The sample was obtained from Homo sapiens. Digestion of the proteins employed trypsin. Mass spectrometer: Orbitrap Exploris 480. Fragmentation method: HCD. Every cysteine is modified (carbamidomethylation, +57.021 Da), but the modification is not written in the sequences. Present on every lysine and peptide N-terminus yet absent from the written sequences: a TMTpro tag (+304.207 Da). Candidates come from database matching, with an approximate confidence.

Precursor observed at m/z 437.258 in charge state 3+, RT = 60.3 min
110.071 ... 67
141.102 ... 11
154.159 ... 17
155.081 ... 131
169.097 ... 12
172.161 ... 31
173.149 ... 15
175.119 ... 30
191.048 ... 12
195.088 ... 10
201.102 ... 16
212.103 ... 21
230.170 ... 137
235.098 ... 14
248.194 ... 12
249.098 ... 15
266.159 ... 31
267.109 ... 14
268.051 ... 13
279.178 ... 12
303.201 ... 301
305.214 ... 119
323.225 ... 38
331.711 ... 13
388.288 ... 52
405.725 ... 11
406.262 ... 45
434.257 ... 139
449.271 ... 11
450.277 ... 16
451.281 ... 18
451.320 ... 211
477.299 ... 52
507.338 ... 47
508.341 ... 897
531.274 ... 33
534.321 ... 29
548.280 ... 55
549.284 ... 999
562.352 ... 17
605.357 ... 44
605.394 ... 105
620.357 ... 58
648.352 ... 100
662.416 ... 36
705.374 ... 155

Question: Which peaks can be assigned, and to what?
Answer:
- 155.081: int. GP
- 212.103: int. GPG
- 303.201: y3^2
- 305.214: tag ion
- 331.711: y4^2
- 406.262: a1
- 434.257: b1
- 451.320: y1
- 508.341: y2
- 531.274: b2-H2O
- 549.284: b2
- 605.394: y3
- 620.357: a3
- 648.352: b3
- 662.416: y4
- 705.374: b4

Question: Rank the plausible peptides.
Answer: EDVGPGK
Match probability: 99%

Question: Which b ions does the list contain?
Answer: b1, b2, b3 and b4.